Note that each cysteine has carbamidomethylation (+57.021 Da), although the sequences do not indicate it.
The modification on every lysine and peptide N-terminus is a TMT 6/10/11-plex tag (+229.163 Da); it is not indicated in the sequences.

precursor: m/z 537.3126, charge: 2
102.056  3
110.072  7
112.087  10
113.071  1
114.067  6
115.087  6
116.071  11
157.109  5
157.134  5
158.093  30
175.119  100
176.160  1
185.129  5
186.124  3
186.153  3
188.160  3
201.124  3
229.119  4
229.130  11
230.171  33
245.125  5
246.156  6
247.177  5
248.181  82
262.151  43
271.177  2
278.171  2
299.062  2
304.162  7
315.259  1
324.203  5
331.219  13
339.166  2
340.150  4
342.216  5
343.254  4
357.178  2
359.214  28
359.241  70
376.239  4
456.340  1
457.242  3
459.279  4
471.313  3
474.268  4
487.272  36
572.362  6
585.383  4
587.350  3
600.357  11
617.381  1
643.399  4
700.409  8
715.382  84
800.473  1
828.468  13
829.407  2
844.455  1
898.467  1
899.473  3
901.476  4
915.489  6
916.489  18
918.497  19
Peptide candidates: {"EQIDLAR": "secure, 98%"}
Modifications: only the fixed ones | Elemental formula: C43[13C]4H81N12[15N]O15 | Theoretical neutral mass: 1072.6080 Da | Precursor error: +2.5 ppm | Bond coverage: 6 of 6 | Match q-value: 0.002 | From protein: Coiled-coil domain-containing protein 9B (Ccdc9b, A3KGF9) | Measured neutral mass: 1072.611 Da
Fragment ions:
ion	m/z
y1	175.119
b4	715.382
y3	359.241
b2	487.272
intact tag	230.171
y1-17	158.093
b1	359.214
b5	828.468
a1	331.219
y2-17	229.130
b3	600.357
imm(R-17)	112.087
a3	572.362
y2	246.156
y3-17	342.216
int(LA-28)	157.134
y1-18	157.109
int(LA)	185.129
int(ID)	229.119
a2	459.279
y4	474.268
y5	587.350
y4-17	457.242
imm(E)	102.056
int(ID-28)	201.124
int(QID)	357.178
a5	800.473

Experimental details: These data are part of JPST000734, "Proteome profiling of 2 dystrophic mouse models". The origin of the sample is Mus musculus. Proteins were proteolysed with trypsin. Fragment spectra were generated by HCD and measured on Q Exactive.